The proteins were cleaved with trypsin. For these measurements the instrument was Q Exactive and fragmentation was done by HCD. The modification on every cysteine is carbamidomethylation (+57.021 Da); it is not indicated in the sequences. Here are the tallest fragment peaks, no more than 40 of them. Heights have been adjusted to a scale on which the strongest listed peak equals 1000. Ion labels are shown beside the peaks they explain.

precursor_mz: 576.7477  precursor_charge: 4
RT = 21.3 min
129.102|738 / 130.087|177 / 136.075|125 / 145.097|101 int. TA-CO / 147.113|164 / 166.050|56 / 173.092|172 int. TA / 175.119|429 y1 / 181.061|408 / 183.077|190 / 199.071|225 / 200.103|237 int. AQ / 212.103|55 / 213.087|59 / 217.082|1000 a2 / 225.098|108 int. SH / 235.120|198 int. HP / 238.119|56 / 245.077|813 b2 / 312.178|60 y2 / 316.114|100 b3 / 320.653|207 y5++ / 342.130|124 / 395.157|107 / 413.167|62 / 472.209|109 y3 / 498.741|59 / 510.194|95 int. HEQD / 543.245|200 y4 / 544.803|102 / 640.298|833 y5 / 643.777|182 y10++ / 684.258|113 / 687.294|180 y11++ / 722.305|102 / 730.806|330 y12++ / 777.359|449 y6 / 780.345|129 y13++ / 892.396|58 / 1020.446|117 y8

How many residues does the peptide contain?
It contains 20 residues.

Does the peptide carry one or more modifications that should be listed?
None to report.

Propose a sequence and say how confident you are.
DEAQETAVSSHEQDHPACHR
Est. probability: 0.99

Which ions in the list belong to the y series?
y1, y2, y3, y4, y5, y6, y8, y10, y11, y12 and y13.

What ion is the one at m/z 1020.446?
Peak at m/z 1020.446, assigned y8: the last 8 residues (QDHPACHR), charge 1+.

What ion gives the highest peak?
m/z 217.082 is a2: the first 2 residues (DE), charge 1+, minus CO.